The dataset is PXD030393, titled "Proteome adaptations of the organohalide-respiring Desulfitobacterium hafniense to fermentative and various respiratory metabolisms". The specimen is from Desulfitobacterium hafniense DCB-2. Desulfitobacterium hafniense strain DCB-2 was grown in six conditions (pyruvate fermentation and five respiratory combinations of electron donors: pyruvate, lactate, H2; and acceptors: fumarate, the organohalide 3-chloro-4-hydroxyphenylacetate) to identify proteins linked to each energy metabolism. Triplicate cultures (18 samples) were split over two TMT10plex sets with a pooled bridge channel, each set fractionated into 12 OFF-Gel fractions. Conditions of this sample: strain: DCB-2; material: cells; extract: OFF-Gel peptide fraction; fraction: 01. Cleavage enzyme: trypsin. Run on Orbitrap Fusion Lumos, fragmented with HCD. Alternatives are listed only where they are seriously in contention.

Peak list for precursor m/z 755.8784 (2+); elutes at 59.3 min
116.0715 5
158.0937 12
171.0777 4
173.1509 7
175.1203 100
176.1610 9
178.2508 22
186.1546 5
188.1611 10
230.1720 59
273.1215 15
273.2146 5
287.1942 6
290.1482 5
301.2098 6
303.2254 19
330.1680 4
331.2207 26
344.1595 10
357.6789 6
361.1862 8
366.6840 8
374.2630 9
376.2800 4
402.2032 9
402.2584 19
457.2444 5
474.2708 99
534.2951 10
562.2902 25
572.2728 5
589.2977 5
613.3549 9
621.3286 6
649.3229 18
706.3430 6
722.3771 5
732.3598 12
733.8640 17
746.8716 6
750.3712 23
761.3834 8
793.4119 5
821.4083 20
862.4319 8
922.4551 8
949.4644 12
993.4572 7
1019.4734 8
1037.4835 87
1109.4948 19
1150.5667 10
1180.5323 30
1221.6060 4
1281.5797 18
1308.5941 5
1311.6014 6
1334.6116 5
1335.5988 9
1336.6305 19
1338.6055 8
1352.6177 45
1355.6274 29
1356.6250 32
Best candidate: [TMT6plex]-TAC[Carbamidomethyl]STATDLADR
P(correct): 99%
Modifications: a TMT 6/10/11-plex tag on the N-terminus and carbamidomethylation on C3
Formula: C57[13C]4H104N17[15N]O24S
Monoisotopic mass: 1509.7296 Da
Mass error: +8.4 ppm
Explained intensity: 71%
Bond coverage: 11 of 11
Protein match: Transcriptional regulator, MarR family (Dhaf_4406, B8FVK9)
Location: 63-74
Taxon: Desulfitobacterium hafniense
Peptide ends: one end was not made by the enzyme
Order taken from the database: none
Fragment ions: y1-NH3 158.0937, y1 175.1203, whole tag 230.1720, y2-NH3 273.1215, y2 290.1482, a1 303.2254, int. TDL 330.1680, b1 331.2207, y3-NH3 344.1595, y3 361.1862, a2 374.2630, b2 402.2584, y4-NH3 457.2444, y4 474.2708, a3 534.2951, b3 562.2902, y5-NH3 572.2728, y5 589.2977, a4 621.3286, b4 649.3229, a5 722.3771, b5-H2O 732.3598, prec-H2O^2 746.8716, b5 750.3712, y7 761.3834, a6 793.4119, b6 821.4083, y8 862.4319, b7 922.4551, y9 949.4644, b8-H2O 1019.4734, b8 1037.4835, y10 1109.4948, b9 1150.5667, y11 1180.5323, b10 1221.6060, b11 1336.6305